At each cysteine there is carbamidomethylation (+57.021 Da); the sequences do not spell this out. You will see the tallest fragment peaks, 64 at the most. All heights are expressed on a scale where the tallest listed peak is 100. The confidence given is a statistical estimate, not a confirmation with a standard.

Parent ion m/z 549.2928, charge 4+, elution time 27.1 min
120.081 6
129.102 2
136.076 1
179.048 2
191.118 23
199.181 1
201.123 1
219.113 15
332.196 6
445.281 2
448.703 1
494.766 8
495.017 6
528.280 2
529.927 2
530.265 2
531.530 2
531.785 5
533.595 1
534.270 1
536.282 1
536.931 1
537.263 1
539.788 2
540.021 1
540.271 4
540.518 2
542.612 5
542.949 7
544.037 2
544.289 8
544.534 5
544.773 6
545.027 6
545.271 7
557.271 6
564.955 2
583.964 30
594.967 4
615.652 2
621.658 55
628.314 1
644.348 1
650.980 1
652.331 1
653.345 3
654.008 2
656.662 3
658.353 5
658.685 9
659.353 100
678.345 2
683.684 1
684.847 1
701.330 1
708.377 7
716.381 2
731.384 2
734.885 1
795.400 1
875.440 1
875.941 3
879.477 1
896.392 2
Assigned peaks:
- 678.345: y11 2+
- 734.885: y12 2+ +L
- 564.955: y14 3+ +SH
- 875.440: y15 2+ +G
- 583.964: y15 3+
- 621.658: y16 3+ +L
- 659.353: y17 3+ +I
- 494.766: y17 4+
- 708.377: y18 3+ +F
- 531.530: y18 4+
- 219.113: b2 +AF
- 332.196: b3 +I
- 445.281: b4 +L
- 129.102: y1-H2O
- 191.118: a2
- 120.081: F immonium
- 136.076: Y immonium
- 495.017: y17 4+ 13C
- 531.785: y18 4+ 13C
- 875.941: y15 2+ 13C
First choice: AFILGSHLTYHQRVHTGEK (0.90)
PTMs: none; Molecular formula: C99H152N30O27; Intensity explained: 69%; Bond coverage: 7 of 18; Observed mass: 2193.142 Da; Order taken from the database: S6-H7, T9-K19

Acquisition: Conditions of this sample: run type: standard. How were the ions fragmented? By HCD. The peptides are synthetic standards.